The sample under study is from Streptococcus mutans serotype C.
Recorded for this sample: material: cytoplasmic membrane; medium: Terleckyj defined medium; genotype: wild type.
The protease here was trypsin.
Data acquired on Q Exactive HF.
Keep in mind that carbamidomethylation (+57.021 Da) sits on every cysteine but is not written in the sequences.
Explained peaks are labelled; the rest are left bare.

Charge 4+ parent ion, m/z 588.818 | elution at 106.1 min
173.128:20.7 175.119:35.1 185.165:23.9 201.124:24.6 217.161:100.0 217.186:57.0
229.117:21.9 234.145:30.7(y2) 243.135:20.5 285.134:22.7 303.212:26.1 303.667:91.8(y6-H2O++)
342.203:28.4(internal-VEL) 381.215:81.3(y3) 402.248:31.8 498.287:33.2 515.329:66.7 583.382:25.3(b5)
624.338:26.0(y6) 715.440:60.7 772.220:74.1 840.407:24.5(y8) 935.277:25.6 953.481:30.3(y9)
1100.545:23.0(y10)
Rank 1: IKVELLGQSFHFLTDSGVFSK
Confidence: good
Runners-up: n/a
PTMs: none | Formula: C110H170N26O31 | Protein: Class I SAM-dependent methyltransferase (IGS65_002645, A0AAX1K3U2) | Species: Streptococcus mutans